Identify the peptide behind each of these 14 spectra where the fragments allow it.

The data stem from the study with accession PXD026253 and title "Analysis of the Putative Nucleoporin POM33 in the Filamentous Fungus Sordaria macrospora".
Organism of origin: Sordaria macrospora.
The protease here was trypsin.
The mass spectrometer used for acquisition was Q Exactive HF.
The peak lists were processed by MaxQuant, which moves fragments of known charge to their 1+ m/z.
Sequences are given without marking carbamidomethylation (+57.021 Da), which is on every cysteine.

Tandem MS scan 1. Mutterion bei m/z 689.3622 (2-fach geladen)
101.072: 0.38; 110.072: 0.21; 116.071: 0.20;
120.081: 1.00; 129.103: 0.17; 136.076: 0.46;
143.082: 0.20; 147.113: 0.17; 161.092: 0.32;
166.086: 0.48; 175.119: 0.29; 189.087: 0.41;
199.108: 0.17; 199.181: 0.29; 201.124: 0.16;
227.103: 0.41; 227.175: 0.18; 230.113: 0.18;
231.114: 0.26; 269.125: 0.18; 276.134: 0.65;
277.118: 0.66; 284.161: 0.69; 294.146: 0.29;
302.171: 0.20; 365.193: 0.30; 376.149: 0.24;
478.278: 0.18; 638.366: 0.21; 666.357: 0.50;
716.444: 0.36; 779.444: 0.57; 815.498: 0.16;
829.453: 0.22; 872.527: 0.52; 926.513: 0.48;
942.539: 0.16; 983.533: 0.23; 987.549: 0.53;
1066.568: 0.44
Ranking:
* STLLNHLFGTQF, almost certain, 99%
Protein: GB1/RHD3-type G domain-containing protein (SEY1, A0A8S8ZF01) | Position in protein: 70-81 | Species: Sordaria macrospora | Peptide ends: one end was not made by the enzyme | Residues whose order the peaks leave open: S1-T2, L4-H6
Fragment annotation:
| m/z | ion |
|---|---|
| 101.072 | Q immonium |
| 110.072 | H immonium |
| 120.081 | F immonium |
| 161.092 | a2 |
| 166.086 | y1 |
| 189.087 | b2 |
| 199.181 | int LL-CO |
| 227.175 | int LL |
| 230.113 | int TQ |
| 276.134 | y2-H2O |
| 277.118 | y2-NH3 |
| 284.161 | b3-H2O |
| 294.146 | y2 |
| 302.171 | b3 |
| 365.193 | int LNH |
| 478.278 | int LLNH |
| 638.366 | a6 |
| 666.357 | b6 |
| 779.444 | b7 |
| 926.513 | b8 |
| 983.533 | b9 |
| 1066.568 | b10-H2O |

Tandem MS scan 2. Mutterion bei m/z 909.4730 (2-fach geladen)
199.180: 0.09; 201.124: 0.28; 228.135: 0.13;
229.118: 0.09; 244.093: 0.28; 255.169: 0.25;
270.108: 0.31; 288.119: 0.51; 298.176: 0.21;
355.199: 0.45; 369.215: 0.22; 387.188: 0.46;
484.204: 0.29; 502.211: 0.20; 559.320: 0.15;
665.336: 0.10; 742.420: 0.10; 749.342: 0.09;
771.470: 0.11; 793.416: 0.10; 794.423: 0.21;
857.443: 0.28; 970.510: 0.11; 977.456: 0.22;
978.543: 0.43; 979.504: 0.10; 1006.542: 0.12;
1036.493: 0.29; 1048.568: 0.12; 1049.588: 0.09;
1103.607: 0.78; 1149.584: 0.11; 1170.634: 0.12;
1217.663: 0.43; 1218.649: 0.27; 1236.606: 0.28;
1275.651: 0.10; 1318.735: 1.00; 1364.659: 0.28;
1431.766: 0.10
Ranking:
* [+27.9949]-TTGVDVNPSALFDVQVK, less likely, 35%
Fragment annotation:
| m/z | ion |
|---|---|
| 270.108 | b3-H2O |
| 288.119 | b3 |
| 369.215 | int PSAL |
| 387.188 | b4 |
| 484.204 | b5-H2O |
| 502.211 | b5 |
| 794.423 | y15²⁺ |
| 1006.542 | y9 |
| 1103.607 | y10 |
| 1217.663 | y11 |
| 1431.766 | y13 |

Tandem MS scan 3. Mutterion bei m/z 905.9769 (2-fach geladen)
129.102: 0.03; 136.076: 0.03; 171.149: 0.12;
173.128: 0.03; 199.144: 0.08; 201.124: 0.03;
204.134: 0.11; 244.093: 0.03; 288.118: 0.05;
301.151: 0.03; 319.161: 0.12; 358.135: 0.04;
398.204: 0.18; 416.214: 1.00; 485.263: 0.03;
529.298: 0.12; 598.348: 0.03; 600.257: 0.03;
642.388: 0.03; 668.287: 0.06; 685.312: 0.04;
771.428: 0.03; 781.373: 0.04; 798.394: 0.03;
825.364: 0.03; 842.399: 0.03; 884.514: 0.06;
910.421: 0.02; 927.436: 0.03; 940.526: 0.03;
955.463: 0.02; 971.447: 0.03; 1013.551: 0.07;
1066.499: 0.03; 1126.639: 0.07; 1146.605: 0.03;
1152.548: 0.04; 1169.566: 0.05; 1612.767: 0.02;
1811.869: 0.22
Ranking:
* VVENNELELEIIPN[+0.9840]GK, almost certain, 99%
Protein: UTP--glucose-1-phosphate uridylyltransferase (SMACR_04810, A0A8S8ZWD4) | Position in protein: 351-366 | Species: Sordaria macrospora | Residues whose order the peaks leave open: E3-E6, G15-K16
Fragment annotation:
| m/z | ion |
|---|---|
| 129.102 | y1-H2O |
| 171.149 | a2 |
| 199.144 | b2 |
| 204.134 | y2 |
| 244.093 | int EN |
| 301.151 | y3-H2O |
| 319.161 | y3 |
| 358.135 | int ENN |
| 398.204 | y4-H2O |
| 416.214 | y4 |
| 485.263 | int ELEL |
| 529.298 | y5 |
| 642.388 | y6 |
| 668.287 | b6-NH3 |
| 685.312 | b6 |
| 771.428 | y7 |
| 781.373 | b7-NH3 |
| 798.394 | b7 |
| 884.514 | y8 |
| 910.421 | b8-NH3 |
| 927.436 | b8 |
| 1013.551 | y9 |
| 1126.639 | y10 |
| 1152.548 | b10-NH3 |
| 1169.566 | b10 |

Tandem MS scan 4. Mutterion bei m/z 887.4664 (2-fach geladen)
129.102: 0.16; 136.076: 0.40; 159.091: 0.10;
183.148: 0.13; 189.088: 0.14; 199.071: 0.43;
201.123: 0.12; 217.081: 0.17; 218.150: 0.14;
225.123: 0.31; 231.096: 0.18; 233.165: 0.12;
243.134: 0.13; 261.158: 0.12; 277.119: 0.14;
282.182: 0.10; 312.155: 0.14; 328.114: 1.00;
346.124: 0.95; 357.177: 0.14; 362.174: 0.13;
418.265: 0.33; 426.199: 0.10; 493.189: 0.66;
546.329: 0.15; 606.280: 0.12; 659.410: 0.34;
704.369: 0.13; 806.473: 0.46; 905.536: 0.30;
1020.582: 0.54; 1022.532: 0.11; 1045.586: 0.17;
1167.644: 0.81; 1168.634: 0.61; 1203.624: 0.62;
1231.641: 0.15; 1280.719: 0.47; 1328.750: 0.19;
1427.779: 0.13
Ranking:
* DTEFLFDVFIQTVAK with an M+1 precursor, almost certain, 99%
Protein: Pyrimidine-specific carbamoyl phosphate synthase-aspartate carbamoyl transferase (SMACR_00930, A0A8S8ZWV7) | Position in protein: 395-409 | Species: Sordaria macrospora | Residues whose order the peaks leave open: D1-T2, T12-V13, A14-K15
Fragment annotation:
| m/z | ion |
|---|---|
| 129.102 | y1-H2O |
| 189.088 | a2 |
| 199.071 | b2-H2O |
| 201.123 | y2-NH3 |
| 217.081 | b2 |
| 218.150 | y2 |
| 231.096 | int TE |
| 233.165 | int FL-CO |
| 261.158 | int FL |
| 277.119 | int EF |
| 328.114 | b3-H2O |
| 346.124 | b3 |
| 362.174 | int FDV |
| 418.265 | y4 |
| 493.189 | b4 |
| 546.329 | y5 |
| 606.280 | b5 |
| 659.410 | y6 |
| 806.473 | y7 |
| 905.536 | y8 |
| 1020.582 | y9 |
| 1167.644 | y10 |
| 1280.719 | y11 |
| 1427.779 | y12 |

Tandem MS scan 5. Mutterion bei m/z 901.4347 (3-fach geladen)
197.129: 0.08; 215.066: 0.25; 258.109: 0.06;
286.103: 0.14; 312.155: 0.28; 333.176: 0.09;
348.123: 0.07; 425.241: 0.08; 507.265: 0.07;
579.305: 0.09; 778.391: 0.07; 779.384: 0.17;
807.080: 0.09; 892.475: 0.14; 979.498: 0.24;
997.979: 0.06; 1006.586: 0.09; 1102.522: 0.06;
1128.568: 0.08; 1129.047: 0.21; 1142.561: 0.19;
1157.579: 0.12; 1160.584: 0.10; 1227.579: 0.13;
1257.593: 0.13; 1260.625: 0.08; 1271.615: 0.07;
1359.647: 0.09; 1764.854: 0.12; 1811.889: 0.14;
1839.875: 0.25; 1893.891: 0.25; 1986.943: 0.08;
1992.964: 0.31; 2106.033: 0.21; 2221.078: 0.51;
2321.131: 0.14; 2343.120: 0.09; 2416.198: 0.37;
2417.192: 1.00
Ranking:
* [+27.9949]-DAAPVDIVEEVQHNPNDKEAAVGEK, less likely, 30%
Fragment annotation:
| m/z | ion |
|---|---|
| 197.129 | int PV |
| 215.066 | b2 |
| 258.109 | a3 |
| 286.103 | b3 |
| 312.155 | int PVD |
| 333.176 | y3 |
| 425.241 | int PVDI |
| 1102.522 | y20-NH3²⁺ |
| 1157.579 | y11 |
| 1160.584 | y21²⁺ |
| 1271.615 | y12 |
| 1764.854 | y16 |
| 1893.891 | y17 |
| 1992.964 | y18 |
| 2106.033 | y19 |
| 2221.078 | y20 |
| 2417.192 | y22 |

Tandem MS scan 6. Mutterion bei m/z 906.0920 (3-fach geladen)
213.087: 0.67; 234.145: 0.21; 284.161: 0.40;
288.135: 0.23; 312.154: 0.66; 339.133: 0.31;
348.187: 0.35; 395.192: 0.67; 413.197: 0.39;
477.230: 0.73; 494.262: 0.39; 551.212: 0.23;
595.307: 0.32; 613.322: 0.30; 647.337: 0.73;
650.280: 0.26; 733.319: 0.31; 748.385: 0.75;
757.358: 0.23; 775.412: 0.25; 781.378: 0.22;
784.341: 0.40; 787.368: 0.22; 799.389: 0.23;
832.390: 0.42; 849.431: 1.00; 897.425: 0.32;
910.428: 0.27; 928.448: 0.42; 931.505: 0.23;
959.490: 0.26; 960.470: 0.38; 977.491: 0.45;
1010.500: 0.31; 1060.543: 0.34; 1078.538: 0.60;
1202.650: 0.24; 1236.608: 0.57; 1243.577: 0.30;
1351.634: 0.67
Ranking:
* [+27.9949]-YFPDVTVTWEVDGTTQTTGIENSK, more likely than not, 80%
Fragment annotation:
| m/z | ion |
|---|---|
| 213.087 | int PD |
| 234.145 | y2 |
| 288.135 | int TW |
| 312.154 | int PDV |
| 339.133 | b2 |
| 348.187 | y3 |
| 477.230 | y4 |
| 551.212 | b4 |
| 613.322 | int PDVTVT |
| 647.337 | y6 |
| 650.280 | b5 |
| 733.319 | b6-H2O |
| 748.385 | y7 |
| 781.378 | y15-H2O²⁺ |
| 832.390 | b7-H2O |
| 849.431 | y8 |
| 960.470 | y9-NH3 |
| 977.491 | y9 |
| 1078.538 | y10 |
| 1236.608 | y12 |
| 1351.634 | y13 |

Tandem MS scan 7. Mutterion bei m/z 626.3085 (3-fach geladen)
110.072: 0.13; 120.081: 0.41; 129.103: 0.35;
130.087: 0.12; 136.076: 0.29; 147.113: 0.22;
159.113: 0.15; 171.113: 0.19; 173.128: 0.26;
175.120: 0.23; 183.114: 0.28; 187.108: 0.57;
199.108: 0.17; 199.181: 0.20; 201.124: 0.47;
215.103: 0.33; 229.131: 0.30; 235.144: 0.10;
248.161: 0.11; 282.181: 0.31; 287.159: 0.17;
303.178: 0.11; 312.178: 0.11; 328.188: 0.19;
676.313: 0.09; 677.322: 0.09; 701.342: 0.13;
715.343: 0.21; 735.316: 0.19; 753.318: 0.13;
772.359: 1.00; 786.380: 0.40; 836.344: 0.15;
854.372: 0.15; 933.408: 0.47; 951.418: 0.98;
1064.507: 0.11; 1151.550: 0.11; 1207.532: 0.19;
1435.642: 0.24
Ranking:
* DVLILDSPEHSAHGEEK with an M+1 precursor, more likely than not, 75%
Fragment annotation:
| m/z | ion |
|---|---|
| 110.072 | H immonium |
| 129.103 | y1-H2O |
| 130.087 | y1-NH3 |
| 147.113 | y1 |
| 187.108 | a2 |
| 215.103 | b2 |
| 328.188 | b3 |
| 1207.532 | y11 |
| 1435.642 | y13 |

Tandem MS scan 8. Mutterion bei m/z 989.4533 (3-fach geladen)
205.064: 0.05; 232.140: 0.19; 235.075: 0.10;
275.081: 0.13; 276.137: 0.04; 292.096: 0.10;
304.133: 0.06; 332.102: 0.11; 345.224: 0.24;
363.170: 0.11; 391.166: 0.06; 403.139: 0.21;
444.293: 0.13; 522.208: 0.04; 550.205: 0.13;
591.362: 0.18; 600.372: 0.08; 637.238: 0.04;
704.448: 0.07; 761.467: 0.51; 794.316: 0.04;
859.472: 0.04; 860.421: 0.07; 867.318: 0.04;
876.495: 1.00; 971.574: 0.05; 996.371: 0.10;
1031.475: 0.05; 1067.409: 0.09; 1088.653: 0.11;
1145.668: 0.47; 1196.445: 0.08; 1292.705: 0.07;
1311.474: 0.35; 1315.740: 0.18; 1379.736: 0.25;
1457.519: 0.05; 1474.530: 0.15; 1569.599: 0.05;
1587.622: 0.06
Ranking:
* NCGAFSTEEAEDYLSM[+15.9949]GVLN[+0.9840]GLFVLGR, almost certain, 99%
Protein: ATP citrate synthase (acl1, A0A8S8ZNB4) | Position in protein: 599-625 | Species: Sordaria macrospora | Residues whose order the peaks leave open: N1-C2, T7-E9, V18-L19, G26-R27
Fragment annotation:
| m/z | ion |
|---|---|
| 205.064 | int M[+15.9949]G |
| 232.140 | y2 |
| 235.075 | int SM[+15.9949] |
| 275.081 | b2 |
| 292.096 | int SM[+15.9949]G |
| 304.133 | int M[+15.9949]GV |
| 332.102 | b3 |
| 345.224 | y3 |
| 391.166 | int SM[+15.9949]GV |
| 403.139 | b4 |
| 444.293 | y4 |
| 550.205 | b5 |
| 591.362 | y5 |
| 637.238 | b6 |
| 704.448 | y6 |
| 761.467 | y7 |
| 859.472 | y8-NH3 |
| 876.495 | y8 |
| 996.371 | b9 |
| 1067.409 | b10 |
| 1088.653 | y10 |
| 1145.668 | y11 |
| 1196.445 | b11 |
| 1292.705 | y12 |
| 1311.474 | b12 |
| 1315.740 | y13-CH4SO |
| 1379.736 | y13 |
| 1457.519 | b13-NH3 |
| 1474.530 | b13 |
| 1587.622 | b14 |

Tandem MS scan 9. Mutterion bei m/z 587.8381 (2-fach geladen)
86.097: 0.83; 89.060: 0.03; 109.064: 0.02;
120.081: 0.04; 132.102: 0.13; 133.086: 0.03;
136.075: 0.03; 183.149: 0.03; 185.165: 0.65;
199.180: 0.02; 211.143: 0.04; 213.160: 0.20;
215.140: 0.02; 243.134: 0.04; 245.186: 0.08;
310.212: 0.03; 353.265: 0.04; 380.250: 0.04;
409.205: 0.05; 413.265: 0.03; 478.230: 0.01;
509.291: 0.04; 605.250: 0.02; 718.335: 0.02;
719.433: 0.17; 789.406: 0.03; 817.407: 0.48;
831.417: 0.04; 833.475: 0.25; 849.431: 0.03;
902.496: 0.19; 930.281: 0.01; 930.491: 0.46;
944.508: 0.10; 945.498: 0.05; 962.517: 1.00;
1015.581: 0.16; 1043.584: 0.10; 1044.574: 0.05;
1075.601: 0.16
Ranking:
* VIENPLELLL with a sodium ion in place of a proton (+21.982 Da); the site is not settled, highly likely, 90%
Protein: Acetyltransferase component of pyruvate dehydrogenase complex (SMACR_09047, A0A8S8ZK53) | Position in protein: 451-460 | Species: Sordaria macrospora
Fragment annotation:
| m/z | ion |
|---|---|
| 86.097 | L/I immonium |
| 132.102 | y1 |
| 183.149 | int PL-CO |
| 185.165 | a2 |
| 211.143 | int PL |
| 213.160 | b2 |
| 215.140 | int IE-CO |
| 243.134 | int IE |
| 245.186 | y2 |
| 509.291 | y4 |
| 719.433 | y6 |
| 817.407 | b7 |
| 833.475 | y7 |
| 902.496 | a8 |
| 930.491 | b8 |
| 944.508 | y8-H2O |
| 945.498 | y8-NH3 |
| 962.517 | y8 |
| 1015.581 | a9 |
| 1043.584 | b9 |
| 1075.601 | y9 |

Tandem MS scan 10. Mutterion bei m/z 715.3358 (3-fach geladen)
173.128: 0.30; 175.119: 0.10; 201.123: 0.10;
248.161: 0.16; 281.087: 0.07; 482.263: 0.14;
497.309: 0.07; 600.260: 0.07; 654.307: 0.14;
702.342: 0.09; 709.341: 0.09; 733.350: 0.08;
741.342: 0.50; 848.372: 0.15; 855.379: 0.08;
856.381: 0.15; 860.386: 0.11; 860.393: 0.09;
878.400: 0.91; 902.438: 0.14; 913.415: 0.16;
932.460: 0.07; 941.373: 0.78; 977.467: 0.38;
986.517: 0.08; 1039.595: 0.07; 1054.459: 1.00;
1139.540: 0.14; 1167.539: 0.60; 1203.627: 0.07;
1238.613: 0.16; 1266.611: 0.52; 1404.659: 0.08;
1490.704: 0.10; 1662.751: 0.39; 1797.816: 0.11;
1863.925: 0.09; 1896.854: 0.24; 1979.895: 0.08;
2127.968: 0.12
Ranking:
* [+27.9949]-HDYRPEDLIVHSGDYATK, highly likely, 90%
Protein: Formate dehydrogenase (SMACR_02657, A0A8S9A2M9) | Position in protein: 413-430 | Species: Sordaria macrospora | Residues whose order the peaks leave open: H1-D2, Y3-R4, P5-D7, G13-D14, T17-K18
Fragment annotation:
| m/z | ion |
|---|---|
| 248.161 | y2 |
| 281.087 | b2 |
| 482.263 | y4 |
| 600.260 | b4 |
| 654.307 | y6 |
| 702.342 | b11²⁺ |
| 709.341 | parent-H2O³⁺ |
| 741.342 | y7 |
| 860.393 | y8-H2O |
| 878.400 | y8 |
| 913.415 | b15²⁺ |
| 932.460 | y16²⁺ |
| 941.373 | b7 |
| 977.467 | y9 |
| 1054.459 | b8 |
| 1167.539 | b9 |
| 1203.627 | y11 |
| 1238.613 | a10 |
| 1266.611 | b10 |
| 1490.704 | b12 |
| 1662.751 | b14 |
| 1863.925 | y16 |
| 1896.854 | b16 |
| 1979.895 | b17-H2O |

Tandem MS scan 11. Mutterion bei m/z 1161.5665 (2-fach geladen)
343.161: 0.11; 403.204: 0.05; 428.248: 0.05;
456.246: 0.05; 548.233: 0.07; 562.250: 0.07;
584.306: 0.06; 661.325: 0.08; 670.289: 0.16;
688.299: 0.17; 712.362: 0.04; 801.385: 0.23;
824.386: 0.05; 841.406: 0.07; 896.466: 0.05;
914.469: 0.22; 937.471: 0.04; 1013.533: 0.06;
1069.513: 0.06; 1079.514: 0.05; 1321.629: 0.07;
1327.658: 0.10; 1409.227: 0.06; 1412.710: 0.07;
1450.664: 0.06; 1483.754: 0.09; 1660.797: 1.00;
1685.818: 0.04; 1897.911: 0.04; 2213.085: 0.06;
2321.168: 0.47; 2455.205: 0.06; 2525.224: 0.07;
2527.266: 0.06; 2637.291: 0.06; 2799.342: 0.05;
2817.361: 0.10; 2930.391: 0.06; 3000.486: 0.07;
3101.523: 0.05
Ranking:
* FAVDDIPLENQDEFDVWLR with an M+1 precursor, highly likely, 85%
Protein: Phospholipid/glycerol acyltransferase domain-containing protein (SMACR_05137, A0A8S8ZN09) | Position in protein: 335-353 | Species: Sordaria macrospora | Residues whose order the peaks leave open: F1-D5, P7-L8, N10-Q11, D12-R19
Fragment annotation:
| m/z | ion |
|---|---|
| 548.233 | b5 |
| 661.325 | b6 |
| 1079.514 | y8 |
| 1321.629 | y10 |
| 1450.664 | y11 |
| 1660.797 | y13 |

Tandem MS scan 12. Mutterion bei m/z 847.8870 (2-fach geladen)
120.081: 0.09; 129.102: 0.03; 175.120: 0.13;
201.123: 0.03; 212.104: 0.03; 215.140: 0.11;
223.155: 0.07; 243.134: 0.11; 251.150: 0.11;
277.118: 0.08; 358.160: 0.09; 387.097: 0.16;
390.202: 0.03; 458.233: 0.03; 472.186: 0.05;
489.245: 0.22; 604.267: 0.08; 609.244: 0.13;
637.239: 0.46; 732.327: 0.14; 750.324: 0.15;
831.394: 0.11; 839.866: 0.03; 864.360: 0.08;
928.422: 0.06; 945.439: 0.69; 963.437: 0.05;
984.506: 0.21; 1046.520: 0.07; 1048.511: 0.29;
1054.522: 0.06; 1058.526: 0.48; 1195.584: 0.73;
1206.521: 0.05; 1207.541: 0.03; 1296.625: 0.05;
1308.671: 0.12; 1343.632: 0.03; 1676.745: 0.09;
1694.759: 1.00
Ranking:
* CQ[-17.0265]DIHINVQDAAGDR, more likely than not, 75%
Fragment annotation:
| m/z | ion |
|---|---|
| 175.120 | y1 |
| 223.155 | int IH-CO |
| 251.150 | int IH |
| 387.097 | b3 |
| 489.245 | y5 |
| 604.267 | y6 |
| 609.244 | a5 |
| 637.239 | b5 |
| 732.327 | y7 |
| 750.324 | b6 |
| 831.394 | y8 |
| 864.360 | b7 |
| 928.422 | y9-NH3 |
| 945.439 | y9 |
| 963.437 | b8 |
| 1058.526 | y10 |
| 1195.584 | y11 |
| 1206.521 | b10 |
| 1308.671 | y12 |
| 1694.759 | parent |

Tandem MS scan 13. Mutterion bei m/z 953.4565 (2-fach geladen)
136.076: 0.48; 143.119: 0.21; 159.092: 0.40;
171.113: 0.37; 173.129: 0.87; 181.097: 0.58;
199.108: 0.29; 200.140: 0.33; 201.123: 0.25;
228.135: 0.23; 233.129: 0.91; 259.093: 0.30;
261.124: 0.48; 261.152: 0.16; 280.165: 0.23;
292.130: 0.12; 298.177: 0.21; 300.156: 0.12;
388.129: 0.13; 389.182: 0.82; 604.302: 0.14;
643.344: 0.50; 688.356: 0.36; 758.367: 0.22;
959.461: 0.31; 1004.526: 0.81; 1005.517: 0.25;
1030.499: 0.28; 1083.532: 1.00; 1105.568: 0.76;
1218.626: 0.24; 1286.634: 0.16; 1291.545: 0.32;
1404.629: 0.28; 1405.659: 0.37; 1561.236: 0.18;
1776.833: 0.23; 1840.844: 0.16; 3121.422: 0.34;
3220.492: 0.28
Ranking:
* GVEEM[+15.9949]FLPLDDPAVDNK with an M+1 precursor, more likely than not, 70%
Fragment annotation:
| m/z | ion |
|---|---|
| 261.152 | y2 |
| 643.344 | y6 |
| 758.367 | y7 |
| 1083.532 | y10 |

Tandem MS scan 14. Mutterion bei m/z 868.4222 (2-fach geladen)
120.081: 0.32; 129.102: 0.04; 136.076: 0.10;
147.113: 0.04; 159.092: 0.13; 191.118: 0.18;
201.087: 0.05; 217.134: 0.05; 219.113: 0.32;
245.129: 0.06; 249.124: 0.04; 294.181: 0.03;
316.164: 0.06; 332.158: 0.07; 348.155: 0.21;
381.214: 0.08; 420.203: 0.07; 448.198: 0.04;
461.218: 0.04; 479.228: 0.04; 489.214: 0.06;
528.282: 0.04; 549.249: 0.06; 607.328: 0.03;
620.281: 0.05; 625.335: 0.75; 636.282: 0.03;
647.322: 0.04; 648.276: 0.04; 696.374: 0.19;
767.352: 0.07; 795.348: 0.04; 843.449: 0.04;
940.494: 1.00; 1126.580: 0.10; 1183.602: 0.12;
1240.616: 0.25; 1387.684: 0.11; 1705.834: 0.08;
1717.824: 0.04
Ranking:
* FAEFGGWPFAPFSFK with an M+1 precursor, almost certain, 99%
Protein: V-type proton ATPase subunit a (SMACR_08441, A0A8S8ZFZ8) | Position in protein: 759-773 | Species: Sordaria macrospora | Residues whose order the peaks leave open: F1-A2
Fragment annotation:
| m/z | ion |
|---|---|
| 120.081 | F immonium |
| 129.102 | y1-H2O |
| 147.113 | y1 |
| 159.092 | W immonium |
| 191.118 | a2 |
| 201.087 | int AE |
| 217.134 | int PF-CO |
| 219.113 | b2 |
| 245.129 | int PF |
| 294.181 | y2 |
| 316.164 | int PFA |
| 348.155 | b3 |
| 381.214 | y3 |
| 448.198 | int FGGW |
| 479.228 | int PFSF |
| 528.282 | y4 |
| 607.328 | y5-H2O |
| 625.335 | y5 |
| 647.322 | int PFAPFS |
| 696.374 | y6 |
| 767.352 | a7 |
| 795.348 | b7 |
| 843.449 | y7 |
| 940.494 | y8 |
| 1126.580 | y9 |
| 1183.602 | y10 |
| 1240.616 | y11 |
| 1387.684 | y12 |